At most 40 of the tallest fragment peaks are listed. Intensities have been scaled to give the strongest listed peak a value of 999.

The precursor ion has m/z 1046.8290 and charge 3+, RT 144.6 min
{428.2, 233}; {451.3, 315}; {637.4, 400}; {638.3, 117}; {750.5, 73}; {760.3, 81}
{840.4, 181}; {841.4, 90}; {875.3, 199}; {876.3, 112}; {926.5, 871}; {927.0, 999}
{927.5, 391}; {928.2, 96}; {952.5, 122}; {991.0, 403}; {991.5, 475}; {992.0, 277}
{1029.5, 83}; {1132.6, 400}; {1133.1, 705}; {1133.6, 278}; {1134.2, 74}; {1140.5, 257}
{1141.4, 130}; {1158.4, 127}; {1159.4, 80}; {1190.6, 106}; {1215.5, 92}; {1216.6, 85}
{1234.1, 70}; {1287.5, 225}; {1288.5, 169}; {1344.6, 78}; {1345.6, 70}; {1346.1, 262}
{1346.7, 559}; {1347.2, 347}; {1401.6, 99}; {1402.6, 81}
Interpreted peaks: 451.3 [y1] | 637.4 [y2] | 750.5 [y3] | 952.5 [y5] | 927.0 [y13++] | 991.5 [y14++] | 1132.6 [y17++] | 1190.6 [y18++] | 1234.1 [y19++] | 1346.7 [y21++] | 760.3 [b6] | 875.3 [b7] | 1158.4 [b10] | 1287.5 [b11] | 1344.6 [b23++] | 1140.5 [b10-H2O] | 638.3 [y2 isotope] | 876.3 [b7 isotope] | 1159.4 [b10 isotope] | 1288.5 [b11 isotope]
Best match: [+42.0106]-M[+15.9949]EEPQSDPSVEPPLSQETFSDLWK[+304.2071] (0.90)
Molecular formula: C132[13C]7H209N29[15N]2O49S; Theoretical neutral mass: 3137.4712 Da; Mass error: -1.9 ppm; Explained intensity: 51%; Cleavages seen: 10 of 23; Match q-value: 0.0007; Protein's organism: Homo sapiens; Order not shown by the fragments: M1-E3, P4-Q5, P8-V10, P12-F19, S20-D21

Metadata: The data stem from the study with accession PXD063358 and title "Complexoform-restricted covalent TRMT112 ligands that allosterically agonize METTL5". Origin (species): Homo sapiens. Enzyme: trypsin. Precursors were fragmented using CID. Expect fragment mass errors of up to 0.5 m/z.